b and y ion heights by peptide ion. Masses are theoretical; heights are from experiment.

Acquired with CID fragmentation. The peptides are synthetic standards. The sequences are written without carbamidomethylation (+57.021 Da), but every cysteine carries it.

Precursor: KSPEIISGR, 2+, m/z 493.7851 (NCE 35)
216.134(11) [b2]
232.140(1) [y2]
319.172(7) [y3]
386.222(44) [y7²⁺]
429.738(31) [y8²⁺]
432.257(14) [y4]
442.230(2) [b4]
545.341(15) [y5]
555.314(2) [b5]
668.398(1) [b6]
674.383(5) [y6]
771.436(100) [y7]
858.468(59) [y8]

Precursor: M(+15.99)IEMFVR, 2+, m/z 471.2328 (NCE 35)
175.119(9) [y1]
261.127(21) [b2]
274.187(13) [y2]
390.169(21) [b3]
421.256(20) [y3]
521.210(5) [b4]
552.296(34) [y4]
668.278(3) [b5]
681.339(100) [y5]
767.347(7) [b6]
794.423(5) [y6]

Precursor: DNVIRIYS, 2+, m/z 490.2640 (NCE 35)
230.077(49) [b2]
269.113(24) [y2]
269.653(1) [y4²⁺]
329.146(46) [b3]
356.211(4) [b6²⁺]
375.729(4) [y6²⁺]
382.197(5) [y3]
432.751(4) [y7²⁺]
437.743(100) [b7²⁺]
442.230(16) [b4]
538.298(39) [y4]
598.331(12) [b5]
651.382(93) [y5]
711.415(42) [b6]
750.451(30) [y6]
874.478(32) [b7]

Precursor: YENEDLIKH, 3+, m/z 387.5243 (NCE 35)
156.077(8) [y1]
199.132(2) [y3²⁺]
255.674(13) [y4²⁺]
284.172(3) [y2]
293.113(16) [b2]
313.187(8) [y5²⁺]
377.708(6) [y6²⁺]
397.256(4) [y3]
434.730(100) [y7²⁺]
499.251(28) [y8²⁺]
510.340(2) [y4]
536.199(2) [b4]
625.367(4) [y5]
651.226(5) [b5]

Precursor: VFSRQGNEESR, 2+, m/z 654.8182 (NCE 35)
247.144(3) [b2]
262.151(63) [y2]
334.176(2) [b3]
391.194(17) [y3]
490.277(17) [b4]
520.236(6) [y4]
524.246(2) [b9²⁺]
531.750(4) [y9²⁺]
567.762(2) [b10²⁺]
605.284(8) [y10²⁺]
618.336(10) [b5]
634.279(9) [y5]
675.357(2) [b6]
691.301(22) [y6]
789.400(7) [b7]
819.359(20) [y7]
918.443(31) [b8]
1047.485(100) [b9]
1134.517(10) [b10]

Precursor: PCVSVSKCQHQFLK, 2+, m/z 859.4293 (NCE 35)
258.091(13) [b2]
260.197(2) [y2]
357.159(22) [b3]
407.265(11) [y3]
444.191(10) [b4]
535.324(12) [y4]
543.260(7) [b5]
588.303(1) [y9²⁺]
592.271(2) [b10²⁺]
630.292(5) [b6]
637.837(3) [y10²⁺]
656.300(13) [b11²⁺]
672.383(19) [y5]
681.353(8) [y11²⁺]
729.834(40) [b12²⁺]
730.888(27) [y12²⁺]
758.387(13) [b7]
786.377(100) [b13²⁺]
800.441(9) [y6]
810.903(13) [y13²⁺]
918.417(4) [b8]
960.472(44) [y7]
1046.476(14) [b9]
1088.567(20) [y8]
1175.599(68) [y9]
1183.535(26) [b10]
1274.667(13) [y10]
1311.593(19) [b11]
1361.699(31) [y11]
1458.662(6) [b12]
1460.768(11) [y12]

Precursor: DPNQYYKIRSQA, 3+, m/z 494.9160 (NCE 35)
213.087(8) [b2]
305.146(4) [y3]
327.130(4) [b3]
351.716(17) [y6²⁺]
433.248(17) [y7²⁺]
455.188(15) [b4]
461.247(15) [y4]
514.780(35) [y8²⁺]
574.331(17) [y5]
578.809(42) [y9²⁺]
589.801(6) [b9²⁺]
618.252(15) [b5]
633.317(6) [b10²⁺]
635.831(100) [y10²⁺]
684.357(17) [y11²⁺]
697.347(29) [b11²⁺]
702.426(8) [y6]
781.315(10) [b6]

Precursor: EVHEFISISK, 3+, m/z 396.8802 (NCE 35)
174.118(1) [y3²⁺]
217.634(19) [y4²⁺]
234.145(7) [y2]
274.176(3) [y5²⁺]
347.229(21) [y3]
378.190(3) [b6²⁺]
434.261(100) [y4]
547.345(3) [y5]

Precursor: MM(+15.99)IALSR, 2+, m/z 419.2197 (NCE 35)
175.119(1) [y1]
262.151(19) [y2]
279.083(33) [b2]
280.182(2) [y5²⁺]
353.699(10) [y6²⁺]
375.235(12) [y3]
392.167(21) [b3]
446.272(41) [y4]
463.204(5) [b4]
559.356(100) [y5]
576.288(4) [b5]
706.392(12) [y6]

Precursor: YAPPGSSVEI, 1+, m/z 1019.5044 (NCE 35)
688.351(2) [y7]
759.367(8) [b8]
785.404(100) [y8]
888.410(7) [b9]

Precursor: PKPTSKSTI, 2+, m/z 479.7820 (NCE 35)
226.155(35) [b2]
320.182(1) [y3]
367.208(3) [y7²⁺]
414.235(6) [b8²⁺]
431.256(4) [y8²⁺]
448.277(1) [y4]
639.382(4) [b6]
733.409(100) [y7]